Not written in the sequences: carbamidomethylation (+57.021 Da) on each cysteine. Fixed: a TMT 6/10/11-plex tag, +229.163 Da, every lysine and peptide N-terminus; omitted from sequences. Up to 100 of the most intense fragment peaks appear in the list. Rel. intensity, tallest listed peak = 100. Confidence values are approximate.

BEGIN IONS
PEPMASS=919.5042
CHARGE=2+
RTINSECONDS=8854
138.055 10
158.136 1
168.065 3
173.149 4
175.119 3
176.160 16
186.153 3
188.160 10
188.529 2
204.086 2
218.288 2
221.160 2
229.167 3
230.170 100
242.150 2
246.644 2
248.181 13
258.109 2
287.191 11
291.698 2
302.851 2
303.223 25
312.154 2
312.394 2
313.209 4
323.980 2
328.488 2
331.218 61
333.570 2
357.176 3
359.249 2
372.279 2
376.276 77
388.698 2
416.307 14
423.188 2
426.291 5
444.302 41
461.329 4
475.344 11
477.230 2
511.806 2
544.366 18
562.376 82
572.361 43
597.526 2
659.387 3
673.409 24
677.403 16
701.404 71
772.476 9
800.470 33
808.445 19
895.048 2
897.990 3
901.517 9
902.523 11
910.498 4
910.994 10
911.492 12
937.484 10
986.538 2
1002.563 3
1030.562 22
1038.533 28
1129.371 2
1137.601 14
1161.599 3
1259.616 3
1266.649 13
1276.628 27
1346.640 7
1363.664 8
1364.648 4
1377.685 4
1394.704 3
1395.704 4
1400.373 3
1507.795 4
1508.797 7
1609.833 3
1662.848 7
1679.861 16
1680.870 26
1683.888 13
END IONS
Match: TLQEVTEMDSVK
P(correct): 99%
Could also be: none in contention
Modifications: only the fixed ones; Cleavages seen: 11 of 11; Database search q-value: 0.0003; Observed mass: 1836.994 Da; Order taken from the database: none
Fragment annotation: {"230.170": "whole tag", "242.150": "internal LQ", "258.109": "internal QE", "303.223": "a1", "331.218": "b1", "357.176": "internal QEV", "359.249": "y1-NH3", "376.276": "y1", "416.307": "a2", "426.291": "b2-H2O", "444.302": "b2", "475.344": "y2", "544.366": "a3", "562.376": "y3", "572.361": "b3", "659.387": "y4-H2O", "673.409": "a4", "677.403": "y4", "701.404": "b4", "772.476": "a5", "800.470": "b5", "808.445": "y5", "901.517": "b6", "910.498": "parent-H2O++", "910.994": "parent-NH3++", "911.492": "parent-NH3++ 13C", "937.484": "y6", "1002.563": "a7", "1030.562": "b7", "1038.533": "y7", "1137.601": "y8", "1161.599": "b8", "1266.649": "y9", "1276.628": "b9", "1346.640": "b10-NH3", "1363.664": "b10", "1377.685": "y10-NH3", "1394.704": "y10", "1395.704": "y10 13C", "1507.795": "y11", "1508.797": "y11 13C"}

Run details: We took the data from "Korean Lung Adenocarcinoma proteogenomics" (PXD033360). Sample from Homo sapiens. Conditions of this sample: material: lung tissue; clinical group: never-smoker lung adenocarcinoma without EGFR or ALK alteration; extract: tryptic peptides, high-pH reversed-phase fraction, global proteome; fraction: 8. Protease used: trypsin. Fragmentation by HCD; spectra measured on Q Exactive.